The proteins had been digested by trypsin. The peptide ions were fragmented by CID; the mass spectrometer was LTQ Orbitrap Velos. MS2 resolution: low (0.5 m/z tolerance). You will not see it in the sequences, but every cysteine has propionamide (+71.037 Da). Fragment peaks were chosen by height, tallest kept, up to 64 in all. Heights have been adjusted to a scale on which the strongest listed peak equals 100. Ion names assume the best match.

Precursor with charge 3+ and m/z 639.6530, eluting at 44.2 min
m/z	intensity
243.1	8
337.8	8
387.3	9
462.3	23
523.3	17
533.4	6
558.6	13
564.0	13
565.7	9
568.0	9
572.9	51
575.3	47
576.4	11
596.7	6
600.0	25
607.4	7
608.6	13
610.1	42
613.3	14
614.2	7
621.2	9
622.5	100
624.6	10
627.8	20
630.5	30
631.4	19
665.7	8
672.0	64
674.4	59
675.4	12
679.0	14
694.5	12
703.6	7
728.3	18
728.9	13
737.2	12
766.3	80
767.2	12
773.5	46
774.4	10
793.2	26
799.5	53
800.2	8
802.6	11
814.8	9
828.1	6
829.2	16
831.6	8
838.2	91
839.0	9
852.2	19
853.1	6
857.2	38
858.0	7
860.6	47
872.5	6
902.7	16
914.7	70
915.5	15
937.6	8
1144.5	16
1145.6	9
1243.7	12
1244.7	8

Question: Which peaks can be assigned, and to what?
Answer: y(4) = 462.3, y(5) = 575.3, y(6) = 674.4, y(6)^2+ = 337.8, y(7) = 773.5, y(7)^2+ = 387.3, y(8) = 872.5, y(12)^2+ = 665.7, y(15)^2+ = 838.2, y(16)^2+ = 902.7, b(2) = 243.1, b(9)^2+ = 523.3, b(10) = 1144.5, b(10)^2+ = 572.9, b(11) = 1243.7, b(11)^2+ = 622.5, b(12)^2+ = 672.0, b(13)^2+ = 728.3, b(14)^2+ = 793.2, b(15)^2+ = 857.2, b(16)^2+ = 914.7, b(16)^3+ = 610.1, y(11)-H2O^2+ = 627.8, y(15)-H2O^2+ = 829.2, b(10)-H2O^2+ = 564.0, b(11)-H2O^2+ = 613.3, y(5) 13C = 576.4, y(6) 13C = 675.4, y(7) 13C = 774.4, b(10) 13C = 1145.6, b(11) 13C = 1244.7

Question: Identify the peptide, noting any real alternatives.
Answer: LEESEGRDEVVVLEKDA, probability 0.99

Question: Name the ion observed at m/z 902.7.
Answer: m/z 902.7 is due to y(16)^2+, that is, the last 16 residues (EESEGRDEVVVLEKDA), charge 2+.

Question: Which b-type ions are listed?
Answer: b2, b9, b10, b11, b12, b13, b14, b15 and b16.

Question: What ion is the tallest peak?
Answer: m/z 622.5 is labelled b(11)^2+, which refers to the first 11 residues (LEESEGRDEVV), charge 2+.